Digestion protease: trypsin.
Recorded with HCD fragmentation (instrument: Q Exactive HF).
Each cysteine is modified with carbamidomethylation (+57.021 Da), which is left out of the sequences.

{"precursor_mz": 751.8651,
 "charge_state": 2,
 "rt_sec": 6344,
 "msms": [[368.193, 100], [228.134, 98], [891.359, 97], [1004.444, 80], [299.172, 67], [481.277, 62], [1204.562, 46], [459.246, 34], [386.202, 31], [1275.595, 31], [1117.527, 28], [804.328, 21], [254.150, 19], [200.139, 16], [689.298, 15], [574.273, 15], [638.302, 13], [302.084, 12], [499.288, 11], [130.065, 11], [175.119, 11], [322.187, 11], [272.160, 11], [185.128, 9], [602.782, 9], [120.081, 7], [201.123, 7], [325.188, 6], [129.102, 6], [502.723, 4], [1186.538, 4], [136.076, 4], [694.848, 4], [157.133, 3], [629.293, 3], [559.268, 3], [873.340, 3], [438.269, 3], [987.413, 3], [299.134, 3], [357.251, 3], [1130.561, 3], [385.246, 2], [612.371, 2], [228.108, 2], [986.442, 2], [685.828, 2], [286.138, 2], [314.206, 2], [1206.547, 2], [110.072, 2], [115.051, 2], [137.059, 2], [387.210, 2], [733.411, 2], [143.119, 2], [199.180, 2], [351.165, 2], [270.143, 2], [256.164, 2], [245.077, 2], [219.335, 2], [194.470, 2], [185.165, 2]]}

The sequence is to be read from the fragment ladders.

With m/z 751.8651 and charge 2+, the precursor has a neutral mass of 1501.716 Da.

y ions read from the C-terminal end; the starting point is water plus a proton (19.018):
y1 175.119: +156.101 = R
y2 322.187: +147.068 = F
y3 459.246: +137.059 = H
y4 574.273: +115.027 = D
y5 689.298: +115.025 = D
y6 804.328: +115.030 = D
y7 891.359: +87.031 = S
y8 1004.444: +113.085 = L/I
y9 1117.527: +113.083 = L/I
y10 1204.562: +87.035 = S
y11 1275.595: +71.033 = A
Delta (MH+ - last y): 227.13 = a gap that may be A + R, or L/I + N, or Q + V (this step gives no order)

The b ions, taken from the N-terminus, build up from a proton (1.007):
b? 115.051: +114.044 = maybe N, or G + G
b? 228.134: +113.083 = L/I
b? 299.172: +71.038 = A
b? 386.202: +87.030 = S
b? 499.288: +113.086 = L/I
b? 612.371: +113.083 = L/I

These steps get as far as [gap 114.044]LASLLSDDDHFR, leaving the gaps open. Mass does not tell L from I, so L stands for either.

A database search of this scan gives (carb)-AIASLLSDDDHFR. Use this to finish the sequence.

114.044 = (carb)-A (calculated 114.043)
Whole peptide: calculated 1501.716 Da, measured 1501.716.

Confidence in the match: probable
Annotation: 368.19 b4-H2O | 228.13 b2 | 891.36 y7 | 1004.44 y8 | 299.17 b3 | 481.28 b5-H2O | 1204.56 y10 | 459.25 y3 | 386.20 b4 | 1275.60 y11 | 1117.53 y9 | 804.33 y6 | 254.15 internal IAS-H2O | 200.14 a2 | 689.30 y5 | 574.27 y4 | 638.30 y11^2+ | 499.29 b5 | 175.12 y1 | 322.19 y2 | 272.16 internal IAS | 185.13 internal IA | 602.78 y10^2+ | 120.08 imm(F) | 201.12 internal SL | 502.72 y8^2+ | 1186.54 y10-H2O | 694.85 y12^2+ | 157.13 internal IA-CO | 629.29 y11-H2O^2+ | 559.27 y9^2+ | 987.41 y8-NH3 | 385.25 internal IASL | 612.37 b6 | 986.44 y8-H2O | 314.21 internal SLL | 110.07 imm(H) | 115.05 b1